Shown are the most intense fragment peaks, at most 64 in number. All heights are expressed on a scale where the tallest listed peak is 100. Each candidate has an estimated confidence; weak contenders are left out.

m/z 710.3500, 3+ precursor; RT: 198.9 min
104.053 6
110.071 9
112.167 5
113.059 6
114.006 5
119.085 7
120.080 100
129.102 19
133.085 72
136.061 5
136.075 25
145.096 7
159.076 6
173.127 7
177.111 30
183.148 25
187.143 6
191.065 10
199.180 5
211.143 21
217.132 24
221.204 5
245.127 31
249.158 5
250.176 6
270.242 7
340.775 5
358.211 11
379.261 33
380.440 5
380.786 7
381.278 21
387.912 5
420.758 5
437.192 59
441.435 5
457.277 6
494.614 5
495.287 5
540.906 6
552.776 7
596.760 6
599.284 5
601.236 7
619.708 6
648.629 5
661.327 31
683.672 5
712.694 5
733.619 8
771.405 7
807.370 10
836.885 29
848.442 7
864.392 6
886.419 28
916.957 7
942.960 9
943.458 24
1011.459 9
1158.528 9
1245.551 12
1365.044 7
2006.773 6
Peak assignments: 191.07 (y2) | 807.37 (y8) | 864.39 (y9) | 1011.46 (y10) | 1158.53 (y11) | 1245.55 (y12) | 836.89 (y16++) | 886.42 (y17++) | 942.96 (y18++) | 661.33 (y19+++) | 245.13 (b2) | 358.21 (b3) | 457.28 (b4) | 771.41 (b7) | 217.13 (a2) | 495.29 (int(PIVNA)) | 110.07 (imm H) | 120.08 (imm F)
Peptide call: FPIVNAELSFFGHAHLGTGD - 0.99
Modifications: none | Molecular formula: C99H141N25O28 | Calculated monoisotopic mass: 2128.0378 Da | Precursor mass error: -4.5 ppm | Backbone bonds with an ion: 11 of 19 | Protein match: Transferrin receptor protein 1 (TFRC, P02786) | Location: 288-307 | Observed mass: 2128.028 Da | Order taken from the database: N5-E7, H13-T18, G19-D20

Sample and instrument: Sample organism: Homo sapiens. Conditions of this sample: strain: K562; material: nuclei; treatment: none (non-crosslinked control); extract: serial poly(A) RNA interactome capture; method: nanoLC-MS/MS Q Exactive Plus, data-dependent; fraction: strong anion exchange pH 5. MS2 fragmentation method: HCD.